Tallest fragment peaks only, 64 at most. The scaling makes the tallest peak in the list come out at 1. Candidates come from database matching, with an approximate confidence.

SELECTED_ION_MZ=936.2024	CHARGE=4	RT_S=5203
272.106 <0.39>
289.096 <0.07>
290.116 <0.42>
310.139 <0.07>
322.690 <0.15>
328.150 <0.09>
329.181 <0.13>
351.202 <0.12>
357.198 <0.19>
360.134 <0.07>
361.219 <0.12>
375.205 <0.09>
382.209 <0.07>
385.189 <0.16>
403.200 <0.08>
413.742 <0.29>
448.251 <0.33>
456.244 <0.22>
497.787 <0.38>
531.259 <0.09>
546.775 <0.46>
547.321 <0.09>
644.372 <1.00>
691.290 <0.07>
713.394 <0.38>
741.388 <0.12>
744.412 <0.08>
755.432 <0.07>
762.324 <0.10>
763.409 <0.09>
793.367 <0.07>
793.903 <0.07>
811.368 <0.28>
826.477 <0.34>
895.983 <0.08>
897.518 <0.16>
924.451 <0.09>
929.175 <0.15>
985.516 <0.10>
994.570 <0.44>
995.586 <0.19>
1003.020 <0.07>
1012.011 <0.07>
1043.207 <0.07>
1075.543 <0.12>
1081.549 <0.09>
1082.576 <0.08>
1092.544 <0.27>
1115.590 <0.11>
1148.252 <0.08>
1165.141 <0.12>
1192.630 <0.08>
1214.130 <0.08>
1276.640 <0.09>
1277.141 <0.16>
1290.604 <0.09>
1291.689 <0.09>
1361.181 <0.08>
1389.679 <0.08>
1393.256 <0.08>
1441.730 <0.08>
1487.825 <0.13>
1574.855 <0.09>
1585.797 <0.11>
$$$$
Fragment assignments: [(361.219, "y3"), (448.251, "y4"), (547.321, "y5"), (644.372, "y6"), (322.690, "y6++"), (811.368, "y7"), (924.451, "y8"), (1092.544, "y10"), (546.775, "y10++"), (290.116, "b3"), (403.200, "b4"), (531.259, "b5"), (691.290, "b6"), (762.324, "b7"), (713.394, "y7-H3PO4"), (357.198, "y7-H3PO4++"), (826.477, "y8-H3PO4"), (413.742, "y8-H3PO4++"), (897.518, "y9-H3PO4"), (994.570, "y10-H3PO4"), (497.787, "y10-H3PO4++"), (1290.604, "y12-H3PO4"), (1389.679, "y13-H3PO4"), (1585.797, "y15-H3PO4"), (1214.130, "y23-H3PO4++"), (272.106, "b3-H2O"), (385.189, "b4-H2O"), (1276.640, "b24-H3PO4++"), (375.205, "a4"), (289.096, "int(QC[Carbamidomethyl])"), (310.139, "int(PTE-H2O)"), (328.150, "int(PTE)"), (329.181, "int(SLQ)"), (360.134, "int(QC[Carbamidomethyl]A)"), (456.244, "int(PTEK)"), (1277.141, "b24-H3PO4++ 13C")]
Peptide: AMSLQC[Carbamidomethyl]APTEKPLSDTIKSPVVS[Phospho]EPAIS[Phospho]PVSSVR (low, 45%) or AMSLQC[Carbamidomethyl]APTEKPLSDTIKS[Phospho]PVVSEPAIS[Phospho]PVSSVR (low, 40%) or AMSLQC[Carbamidomethyl]APTEKPLS[Phospho]DTIKSPVVSEPAIS[Phospho]PVSSVR (very low, 10%)
From protein: Neurofilament protein (NF220, Q25388)
Protein positions: 671-704
Neutral mass: 3740.780 Da

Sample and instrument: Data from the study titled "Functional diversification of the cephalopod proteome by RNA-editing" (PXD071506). Species listed for the study: Homo sapiens and Doryteuthis pealeii. The study examines how extensive ADAR-mediated RNA editing (protein recoding) in the squid Doryteuthis pealeii reshapes the proteome, covering protein abundance, stability, subcellular localization, post-translational modifications and enzyme activity. It uses multi-protease abundance proteomics, phosphoproteomics and solvent-shift assays, with follow-up functional work on edited variants of the E3 ligase MARCHF5. Enzyme used for proteolysis: trypsin. Acquired on Orbitrap Exploris 480 with HCD.